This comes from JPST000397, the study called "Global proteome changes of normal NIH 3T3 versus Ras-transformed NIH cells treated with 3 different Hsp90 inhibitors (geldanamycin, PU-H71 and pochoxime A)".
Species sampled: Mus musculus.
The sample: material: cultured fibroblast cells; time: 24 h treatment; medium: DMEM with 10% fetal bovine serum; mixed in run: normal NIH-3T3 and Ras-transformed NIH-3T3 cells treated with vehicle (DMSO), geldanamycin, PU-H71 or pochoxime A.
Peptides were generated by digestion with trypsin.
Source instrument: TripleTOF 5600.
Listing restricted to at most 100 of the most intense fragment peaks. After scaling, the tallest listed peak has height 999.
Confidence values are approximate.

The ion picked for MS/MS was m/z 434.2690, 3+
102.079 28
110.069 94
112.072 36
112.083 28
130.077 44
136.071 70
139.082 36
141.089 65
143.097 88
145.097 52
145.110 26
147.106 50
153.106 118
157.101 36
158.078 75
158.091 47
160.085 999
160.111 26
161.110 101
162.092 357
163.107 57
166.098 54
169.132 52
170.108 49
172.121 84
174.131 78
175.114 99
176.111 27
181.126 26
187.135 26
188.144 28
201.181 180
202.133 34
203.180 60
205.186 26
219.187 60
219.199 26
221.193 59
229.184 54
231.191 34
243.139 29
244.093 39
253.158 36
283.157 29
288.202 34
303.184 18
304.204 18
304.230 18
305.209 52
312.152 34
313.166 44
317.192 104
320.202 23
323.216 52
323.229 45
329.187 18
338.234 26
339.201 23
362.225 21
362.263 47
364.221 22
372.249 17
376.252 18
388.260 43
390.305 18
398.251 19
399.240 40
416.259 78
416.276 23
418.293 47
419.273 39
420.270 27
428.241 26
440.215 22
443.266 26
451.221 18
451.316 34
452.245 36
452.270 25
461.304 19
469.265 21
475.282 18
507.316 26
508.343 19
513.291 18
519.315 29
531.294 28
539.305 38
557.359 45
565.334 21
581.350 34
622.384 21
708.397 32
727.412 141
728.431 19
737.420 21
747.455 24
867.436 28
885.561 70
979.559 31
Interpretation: [iTRAQ8plex]-LRPVDQLR
Confidence in the match: fairly high, 90%
Modifications: an iTRAQ 8-plex tag on the N-terminus; Monoisotopic mass: 1299.7930 Da; Precursor mass error: -6.0 ppm; Intensity explained: 10%; Cleavages seen: 5 of 7; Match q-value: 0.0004; Neutral mass: 1299.785 Da; Residues the ladder does not order: P3-V4, L7-R8
Labelled peaks: y6 727.412, y3 416.259, b5 885.561, y1-17 158.091, b1 418.293, y3-17 399.240, y2 288.202, y4 531.294, b6^2 507.316, y3-18 398.251, a1 390.305